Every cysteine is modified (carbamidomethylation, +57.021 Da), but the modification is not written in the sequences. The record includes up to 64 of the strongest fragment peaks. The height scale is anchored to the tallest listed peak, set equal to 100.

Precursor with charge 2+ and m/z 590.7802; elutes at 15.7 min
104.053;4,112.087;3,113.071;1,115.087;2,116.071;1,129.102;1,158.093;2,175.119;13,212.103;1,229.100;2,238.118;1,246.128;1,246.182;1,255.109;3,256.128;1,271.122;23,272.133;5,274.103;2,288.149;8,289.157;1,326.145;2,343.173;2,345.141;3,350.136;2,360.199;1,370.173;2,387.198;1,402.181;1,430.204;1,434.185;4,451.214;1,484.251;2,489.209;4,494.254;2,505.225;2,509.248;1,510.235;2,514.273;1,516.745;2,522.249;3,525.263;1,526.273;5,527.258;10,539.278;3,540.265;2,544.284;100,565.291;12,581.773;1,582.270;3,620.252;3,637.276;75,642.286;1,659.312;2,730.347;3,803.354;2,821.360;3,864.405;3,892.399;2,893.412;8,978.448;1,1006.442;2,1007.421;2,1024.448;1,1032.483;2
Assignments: Imm-M = 104.053, Imm-R-NH3 = 112.087, y1-NH3+ = 158.093, y1+ = 175.119, internal PSA-H2O = 238.118, internal PSA = 256.128, b2-NH3+ = 271.122, y2-NH3+ = 272.133, b2+ = 288.149, y3-NH3+ = 343.173, internal YAD = 350.136, y3+ = 360.199, internal PSAN = 370.173, b7-H2O++ = 402.181, y4-NH3+ = 430.204, b3-NH3+ = 434.185, b3+ = 451.214, a4+ = 494.254, b4-NH3+ = 505.225, y9-NH3++ = 516.745, b4+ = 522.249, y9++ = 525.263, y5-H2O+ = 526.273, y5-NH3+ = 527.258, y5+ = 544.284, precursor-H2O++ = 581.773, precursor-NH3++ = 582.270, b5-NH3+ = 620.252, b5+ = 637.276, y6-NH3+ = 642.286, y6+ = 659.312, y7+ = 730.347, b7-H2O+ = 803.354, b7+ = 821.360, a8+ = 864.405, b8+ = 892.399, y8+ = 893.412, a9+ = 978.448, b9+ = 1006.442, y9-NH3+ = 1032.483
Interpretation: MRYADPSANR [99%]
Modifications: none
Formula: C48H77N17O16S
Calculated monoisotopic mass: 1179.5455 Da
Mass error: +0.3 ppm
Neutral mass: 1179.546 Da

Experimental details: Sample conditions: run type: standard. Ions fragmented via HCD. These are synthetic peptides, not a digest.